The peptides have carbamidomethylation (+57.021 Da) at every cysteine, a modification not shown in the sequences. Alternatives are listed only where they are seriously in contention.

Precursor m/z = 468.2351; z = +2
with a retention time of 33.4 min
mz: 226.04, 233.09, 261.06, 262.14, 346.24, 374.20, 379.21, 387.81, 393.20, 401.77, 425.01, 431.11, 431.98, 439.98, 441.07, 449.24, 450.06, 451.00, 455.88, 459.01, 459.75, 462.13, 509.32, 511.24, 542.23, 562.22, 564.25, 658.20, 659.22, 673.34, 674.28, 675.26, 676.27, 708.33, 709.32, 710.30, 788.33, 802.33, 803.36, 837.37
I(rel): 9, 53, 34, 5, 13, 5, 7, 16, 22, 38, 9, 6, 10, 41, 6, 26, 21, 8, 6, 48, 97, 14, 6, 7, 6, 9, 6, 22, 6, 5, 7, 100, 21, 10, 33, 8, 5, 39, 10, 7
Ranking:
- FILHYQD (very strong)
Calculated monoisotopic mass: 934.4549 Da; Bonds covered: 6 of 6; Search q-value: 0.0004; Precursor neutral mass: 934.456 Da; Peptide ends: one end was not made by the enzyme; Residues the ladder does not order: none
Peak annotations: a2 (233.09); b2 (261.06); a3 (346.24); b3 (374.20); b6²⁺ (401.77); y3 (425.01); precursor-H2O²⁺ (459.01); b4 (511.24); y4 (562.22); y5-NH3 (658.20); y5-NH3+i (659.22); b5 (674.28); y5 (675.26); y5+i (676.27); y6 (788.33); b6 (802.33); b6+i (803.36)

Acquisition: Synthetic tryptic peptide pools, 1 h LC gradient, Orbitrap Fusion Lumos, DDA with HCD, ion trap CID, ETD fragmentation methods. Conditions of this sample: run type: standard; material: synthetic tryptic peptide pool. Frag. method: CID. MS2 resolution: low (0.5 m/z tolerance). Sample: chemically synthesised peptides.